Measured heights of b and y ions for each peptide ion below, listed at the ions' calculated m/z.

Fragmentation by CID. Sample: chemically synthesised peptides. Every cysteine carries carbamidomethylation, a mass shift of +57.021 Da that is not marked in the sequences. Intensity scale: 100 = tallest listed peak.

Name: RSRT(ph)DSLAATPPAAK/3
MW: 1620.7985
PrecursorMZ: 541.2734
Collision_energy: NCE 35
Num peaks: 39
200.624 3 b3^2+
218.150 27 y2
242.150 13 y5^2+
244.140 54 b2
289.187 4 y3
291.131 12 b4^2+
292.674 6 y6^2+
328.192 2 y7^2+
348.645 61 b5^2+
363.711 6 y8^2+
386.240 10 y4
392.161 26 b6^2+
400.242 12 b3
420.253 22 y9^2+
448.703 36 b7^2+
463.769 14 y10^2+
483.293 75 y5
484.221 100 b8^2+
519.740 92 b9^2+
521.282 27 y11^2+
570.264 17 b10^2+
581.256 7 b4
584.340 24 y6
611.789 7 y12^2+
618.790 13 b11^2+
655.377 40 y7
667.317 6 b12^2+
689.840 22 y13^2+
696.282 18 b5
702.835 31 b13^2+
726.414 57 y8
733.356 10 y14^2+
738.354 31 b14^2+
783.315 6 b6
839.499 61 y9
896.399 8 b7
926.531 19 y10
967.436 3 b8
1041.557 3 y11

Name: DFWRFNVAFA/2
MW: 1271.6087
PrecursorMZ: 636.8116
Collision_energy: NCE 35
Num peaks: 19
237.123 20 y2
263.103 2 b2
308.160 8 y3
407.229 3 y4
449.182 4 b3
483.235 4 b7^2+
505.764 7 y8^2+
518.754 25 b8^2+
521.272 4 y5
579.298 7 y9^2+
592.288 100 b9^2+
605.283 12 b4
668.340 4 y6
752.352 5 b5
824.441 13 y7
866.394 9 b6
965.463 34 b7
1010.521 6 y8
1036.500 66 b8

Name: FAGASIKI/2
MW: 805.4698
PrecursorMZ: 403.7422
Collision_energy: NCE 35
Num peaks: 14
132.102 4 y1
219.113 41 b2
260.197 5 y2
276.134 6 b3
338.195 6 b7^2+
347.171 9 b4
373.281 3 y3
434.203 1 b5
460.313 16 y4
531.350 4 y5
547.287 7 b6
588.372 100 y6
659.409 10 y7
675.382 14 b7

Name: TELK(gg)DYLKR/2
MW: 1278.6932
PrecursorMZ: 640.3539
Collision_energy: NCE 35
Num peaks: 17
231.098 9 b2
303.214 7 y2
344.182 3 b3
416.298 8 y3
468.767 17 y6^2+
525.309 100 y7^2+
553.298 1 b8^2+
579.361 29 y4
586.320 8 b4
589.830 8 y8^2+
694.388 38 y5
701.346 9 b5
864.410 4 b6
936.526 21 y6
977.494 9 b7
1049.610 12 y7
1105.589 4 b8